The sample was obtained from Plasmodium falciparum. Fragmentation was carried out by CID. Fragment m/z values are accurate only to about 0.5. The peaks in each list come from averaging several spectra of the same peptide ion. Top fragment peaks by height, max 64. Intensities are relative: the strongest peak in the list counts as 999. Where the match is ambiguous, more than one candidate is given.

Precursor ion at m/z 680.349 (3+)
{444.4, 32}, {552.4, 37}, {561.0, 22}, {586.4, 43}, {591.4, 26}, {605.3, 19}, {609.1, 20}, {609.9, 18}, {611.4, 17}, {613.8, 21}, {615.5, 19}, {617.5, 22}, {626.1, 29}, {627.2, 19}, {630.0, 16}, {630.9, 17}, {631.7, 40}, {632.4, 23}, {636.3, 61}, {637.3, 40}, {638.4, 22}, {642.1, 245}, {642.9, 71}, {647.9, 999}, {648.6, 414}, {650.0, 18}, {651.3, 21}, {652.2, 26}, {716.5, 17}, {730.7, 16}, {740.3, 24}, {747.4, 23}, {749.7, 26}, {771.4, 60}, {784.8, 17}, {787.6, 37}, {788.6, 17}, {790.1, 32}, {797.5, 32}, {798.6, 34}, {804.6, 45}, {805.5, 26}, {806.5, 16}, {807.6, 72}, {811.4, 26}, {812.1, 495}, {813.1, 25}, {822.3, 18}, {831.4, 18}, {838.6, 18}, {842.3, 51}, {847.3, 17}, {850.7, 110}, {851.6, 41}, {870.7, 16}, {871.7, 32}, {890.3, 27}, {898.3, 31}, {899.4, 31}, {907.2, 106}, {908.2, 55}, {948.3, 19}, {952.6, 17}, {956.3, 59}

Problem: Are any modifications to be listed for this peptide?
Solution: Yes. To be listed: phosphorylation on S4.

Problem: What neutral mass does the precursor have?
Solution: 2038.025 Da, found by subtracting 1.00728 from the m/z and multiplying the difference by 3.

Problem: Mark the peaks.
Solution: 591.4: y5, 804.6: y7 +NV, 850.7: y16-H3PO4++, 907.2: y17-H3PO4++, 749.7: b14-H3PO4++, 647.9: p-H3PO4+++, 805.5: y7 M+1

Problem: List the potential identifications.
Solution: KIGS[Phospho]NENIGNKNVFPSLK [99%]

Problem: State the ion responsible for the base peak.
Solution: The signal at m/z 647.9 is annotated p-H3PO4+++: the whole peptide after loss of phosphoric acid.

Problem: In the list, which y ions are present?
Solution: y5 and y7.

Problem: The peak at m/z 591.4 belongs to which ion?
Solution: The ion observed at m/z 591.4 is y5. It represents the last 5 residues (FPSLK), charge 1+.